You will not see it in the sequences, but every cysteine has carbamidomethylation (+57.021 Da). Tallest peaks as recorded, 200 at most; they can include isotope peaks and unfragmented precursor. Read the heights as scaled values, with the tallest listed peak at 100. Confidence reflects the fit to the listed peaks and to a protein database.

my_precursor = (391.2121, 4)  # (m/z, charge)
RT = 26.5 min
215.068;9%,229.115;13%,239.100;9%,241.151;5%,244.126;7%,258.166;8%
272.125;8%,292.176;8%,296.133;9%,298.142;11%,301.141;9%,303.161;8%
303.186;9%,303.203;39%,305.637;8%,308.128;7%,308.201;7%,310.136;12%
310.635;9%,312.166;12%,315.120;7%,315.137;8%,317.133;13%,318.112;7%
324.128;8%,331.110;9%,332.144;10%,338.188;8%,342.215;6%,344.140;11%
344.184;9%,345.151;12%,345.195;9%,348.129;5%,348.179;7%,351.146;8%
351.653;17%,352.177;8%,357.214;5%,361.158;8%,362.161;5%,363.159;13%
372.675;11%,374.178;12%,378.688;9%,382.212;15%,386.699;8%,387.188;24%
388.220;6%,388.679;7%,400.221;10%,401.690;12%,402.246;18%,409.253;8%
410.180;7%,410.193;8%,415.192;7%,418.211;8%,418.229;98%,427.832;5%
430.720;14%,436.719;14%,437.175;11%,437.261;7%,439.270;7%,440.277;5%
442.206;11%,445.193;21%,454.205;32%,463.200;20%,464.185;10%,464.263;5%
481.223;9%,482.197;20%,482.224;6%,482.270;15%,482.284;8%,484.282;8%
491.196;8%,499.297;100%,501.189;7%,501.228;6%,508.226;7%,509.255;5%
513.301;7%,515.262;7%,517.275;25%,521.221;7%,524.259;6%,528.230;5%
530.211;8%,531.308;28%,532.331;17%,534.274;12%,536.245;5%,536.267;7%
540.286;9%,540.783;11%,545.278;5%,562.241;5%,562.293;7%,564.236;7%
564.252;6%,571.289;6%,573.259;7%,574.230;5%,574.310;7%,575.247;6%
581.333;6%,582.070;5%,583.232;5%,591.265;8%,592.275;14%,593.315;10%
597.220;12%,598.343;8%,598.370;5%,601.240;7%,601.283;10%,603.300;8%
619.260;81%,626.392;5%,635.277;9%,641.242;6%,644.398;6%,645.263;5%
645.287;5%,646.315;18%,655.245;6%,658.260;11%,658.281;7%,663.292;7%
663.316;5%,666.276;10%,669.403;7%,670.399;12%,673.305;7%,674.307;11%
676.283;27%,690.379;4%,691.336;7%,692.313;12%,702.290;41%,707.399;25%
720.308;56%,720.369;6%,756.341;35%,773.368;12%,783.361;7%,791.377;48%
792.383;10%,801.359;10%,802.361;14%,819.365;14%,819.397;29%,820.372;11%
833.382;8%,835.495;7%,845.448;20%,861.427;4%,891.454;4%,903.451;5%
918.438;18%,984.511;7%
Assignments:
272.125	internal-DGV
303.203	y3
310.136	b6++
310.635	b6++ isotope
351.653	b7-H2O++
382.212	b11+++
400.221	y4-H2O
410.193	b8++
418.229	y4
454.205	a5
464.185	b5-H2O
482.197	b5
491.196	internal-ESHH
513.301	y5-H2O
531.308	y5
591.265	a6
601.240	b6-H2O
619.260	b6
626.392	y6-H2O
644.398	y6
692.313	a7
702.290	b7-H2O
720.308	b7
791.377	a8
792.383	a8 isotope
801.359	b8-H2O
819.365	b8
820.372	b8 isotope
918.438	b9
Peptide: GAESHHTVVLIDGVK - confident
PTMs: none
Elemental formula: C68H112N20O22
Error: -4.3 ppm
Intensity explained: 32%
Bonds covered: 8 of 14
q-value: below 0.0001
From protein: Vitamin B12 receptor (CCNA_01826, A0A0H3C7I0)
Protein positions: 106-120
Protein's organism: Caulobacter vibrioides
Stretches of unproven order: G1-H5, G13-K15
Probably mixed in: LAVPGAVR/2 at m/z 391.75, with y4 402.246, y5 499.297, y6 598.370, y7 669.403

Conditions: Material from Caulobacter vibrioides NA1000 was analysed. Sample details: strain: NA1000; material: whole cells. Enzyme: trypsin. The mass spectrometer used for acquisition was timsTOF Pro.